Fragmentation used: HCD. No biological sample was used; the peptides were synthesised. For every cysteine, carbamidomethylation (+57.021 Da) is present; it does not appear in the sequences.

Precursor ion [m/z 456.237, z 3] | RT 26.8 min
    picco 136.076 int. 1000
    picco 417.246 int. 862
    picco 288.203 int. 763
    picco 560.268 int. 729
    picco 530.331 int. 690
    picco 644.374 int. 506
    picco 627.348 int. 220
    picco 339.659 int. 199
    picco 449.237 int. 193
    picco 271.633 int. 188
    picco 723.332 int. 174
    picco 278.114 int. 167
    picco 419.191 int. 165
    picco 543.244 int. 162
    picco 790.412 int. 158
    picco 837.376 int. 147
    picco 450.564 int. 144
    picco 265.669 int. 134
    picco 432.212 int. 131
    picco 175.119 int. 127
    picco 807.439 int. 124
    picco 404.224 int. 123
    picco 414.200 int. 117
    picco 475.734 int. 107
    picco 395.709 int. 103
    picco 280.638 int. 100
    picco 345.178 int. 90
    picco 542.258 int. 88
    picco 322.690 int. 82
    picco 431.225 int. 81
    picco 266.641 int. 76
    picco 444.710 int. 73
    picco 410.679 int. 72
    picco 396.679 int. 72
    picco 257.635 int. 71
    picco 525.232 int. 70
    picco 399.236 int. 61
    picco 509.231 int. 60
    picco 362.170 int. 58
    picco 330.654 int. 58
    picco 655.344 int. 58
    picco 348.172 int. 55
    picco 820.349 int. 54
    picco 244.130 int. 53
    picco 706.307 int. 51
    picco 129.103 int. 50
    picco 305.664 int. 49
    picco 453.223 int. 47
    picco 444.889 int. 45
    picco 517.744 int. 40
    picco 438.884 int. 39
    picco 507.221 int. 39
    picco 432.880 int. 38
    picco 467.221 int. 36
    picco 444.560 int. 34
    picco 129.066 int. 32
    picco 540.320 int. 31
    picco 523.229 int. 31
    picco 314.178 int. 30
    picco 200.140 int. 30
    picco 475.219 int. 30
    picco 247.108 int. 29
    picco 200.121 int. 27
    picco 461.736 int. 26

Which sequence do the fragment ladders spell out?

Charge 3+ and m/z 456.237 put the neutral mass of the precursor at 1365.689 Da.

y ions read from the C-terminal end; the starting point is water plus a proton (19.018):
y1 175.119: +156.101 = R
y2 288.203: +113.084 = L/I
y3 417.246: +129.043 = E
y4 530.331: +113.085 = L/I
y5 644.374: +114.043 = N
y6 807.439: +163.065 = Y
From the last y ion up to MH+: 559.26 = residues left unassigned

b series from the N-terminal end, starting value H+ (1.007):
b2 244.130: +243.123 = a gap, perhaps D + K, or R + S
b3 345.178: +101.048 = T
b4 432.212: +87.034 = S
b5 560.268: +128.056 = Q
b6 723.332: +163.064 = Y
b7 837.376: +114.044 = N

So far the sequence reads <gap 243.123>TSQYNLELR, with masses in place of the unread parts. I and L are not distinguished.

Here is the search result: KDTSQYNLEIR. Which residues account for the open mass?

The gap of 243.123 is KD, calculated 243.122.
Peptide mass: 1365.689 Da (calculated).

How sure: very high
Fragment annotation:
y1: 175.12
y2: 288.20
y3: 417.25
y4: 530.33
y4²⁺: 265.67
y5: 644.37
y5²⁺: 322.69
y6: 807.44
y6²⁺: 404.22
b2: 244.13
b3: 345.18
b4: 432.21
b5: 560.27
b5²⁺: 280.64
b6: 723.33
b6²⁺: 362.17
b7: 837.38
b7²⁺: 419.19
b8²⁺: 475.73
y3-H2O: 399.24
y3-H2O²⁺: 200.12
y5-NH3: 627.35
y5-NH3²⁺: 314.18
y6-NH3: 790.41
y6-NH3²⁺: 395.71
b4-H2O: 414.20
b5-H2O: 542.26
b5-NH3: 543.24
b5-H2O²⁺: 271.63
b6-NH3: 706.31
b7-NH3: 820.35
b7-NH3²⁺: 410.68
b8-NH3²⁺: 467.22
precursor-NH3³⁺: 450.56
internal-YN: 278.11
Y immonium: 136.08